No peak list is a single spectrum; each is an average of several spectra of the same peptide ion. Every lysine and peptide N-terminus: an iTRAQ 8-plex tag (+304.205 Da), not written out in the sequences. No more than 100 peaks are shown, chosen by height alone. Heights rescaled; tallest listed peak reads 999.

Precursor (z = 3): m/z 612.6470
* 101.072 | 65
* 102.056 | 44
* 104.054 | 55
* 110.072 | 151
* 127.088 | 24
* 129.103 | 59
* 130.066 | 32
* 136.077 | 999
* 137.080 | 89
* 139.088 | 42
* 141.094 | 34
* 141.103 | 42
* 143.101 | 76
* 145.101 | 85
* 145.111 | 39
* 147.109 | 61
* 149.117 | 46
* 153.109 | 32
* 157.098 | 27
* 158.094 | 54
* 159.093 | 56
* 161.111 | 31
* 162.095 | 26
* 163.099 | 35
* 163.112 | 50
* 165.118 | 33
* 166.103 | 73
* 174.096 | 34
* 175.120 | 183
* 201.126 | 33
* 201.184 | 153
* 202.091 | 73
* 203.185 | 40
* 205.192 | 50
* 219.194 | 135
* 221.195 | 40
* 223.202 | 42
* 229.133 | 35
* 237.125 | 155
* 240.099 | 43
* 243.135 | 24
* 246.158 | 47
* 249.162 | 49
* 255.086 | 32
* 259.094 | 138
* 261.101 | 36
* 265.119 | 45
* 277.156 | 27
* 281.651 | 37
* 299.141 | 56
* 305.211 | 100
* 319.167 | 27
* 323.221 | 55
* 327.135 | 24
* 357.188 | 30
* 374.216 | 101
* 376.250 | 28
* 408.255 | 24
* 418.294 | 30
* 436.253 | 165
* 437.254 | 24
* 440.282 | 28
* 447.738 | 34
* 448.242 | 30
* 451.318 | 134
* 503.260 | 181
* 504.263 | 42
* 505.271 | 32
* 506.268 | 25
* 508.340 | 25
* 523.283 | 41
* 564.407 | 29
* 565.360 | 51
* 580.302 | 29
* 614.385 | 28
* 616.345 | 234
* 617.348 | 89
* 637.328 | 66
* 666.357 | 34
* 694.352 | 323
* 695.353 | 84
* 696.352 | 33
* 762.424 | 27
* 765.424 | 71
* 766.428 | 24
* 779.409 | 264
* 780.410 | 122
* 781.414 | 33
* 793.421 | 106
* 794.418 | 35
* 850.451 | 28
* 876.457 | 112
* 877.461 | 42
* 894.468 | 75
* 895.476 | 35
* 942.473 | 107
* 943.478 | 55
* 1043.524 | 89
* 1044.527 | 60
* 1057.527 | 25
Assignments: y(1)+ +R = 175.120; y(2)+ +A = 246.158; y(3)+ +Q = 374.216; y(4)+ +E = 503.260; y(5)+ +L = 616.345; y(6)+ +Y = 779.409; y(7)+ +Y = 942.473; y(8)+ +T = 1043.524; b(1)+ +M = 436.253; b(2)+ +S = 523.283; b(3)+ +G = 580.302; b(4)+ +G = 637.328; b(5)+ +G = 694.352; b(6)+ +V = 793.421; b(7)+ +T = 894.468; b(8)+ +Y = 1057.527; y(1)-NH3+ = 158.094; y(2)-NH3+ = 229.133; y(3)-NH3+ = 357.188; b(7)-H2O+ = 876.457; a(1)+ = 408.255; a(5)+ = 666.357; a(6)+ = 765.424; internal GV-CO = 129.103; internal GV = 157.098; internal VT = 201.126; internal TY-CO = 237.125; internal LE = 243.135; internal YL-CO = 249.162; internal TY = 265.119; internal YL = 277.156; internal YY-CO = 299.141; internal YY = 327.135; imm. Q = 101.072; imm. E = 102.056; imm. M = 104.054; imm. Y = 136.077; tag ion = 305.211; imm. Y 13C = 137.080; b(1)+ 13C = 437.254; y(4)+ 13C = 504.263; y(5)+ 13C = 617.348; b(5)+ 13C = 695.353; b(5)+ 13C2 = 696.352; a(6)+ 13C = 766.428; y(6)+ 13C = 780.410; y(6)+ 13C2 = 781.414; b(6)+ 13C = 794.418; b(7)-H2O+ 13C = 877.461; b(7)+ 13C = 895.476; y(7)+ 13C = 943.478; y(8)+ 13C = 1044.527
Leading candidate: MSGGGVTYYLEQAR (prob. 99%)
PTMs: only the fixed ones
Molecular formula: C73[13C]7H126N21[15N]O25S
Theoretical neutral mass: 1834.9190 Da
Bonds covered: 13 of 13
Protein: Dimethyl sulfoxide reductase DmsA (dmsA, P18775)
Residues: 247-260

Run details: Organism(s): Escherichia coli. Precursor fragmentation: HCD.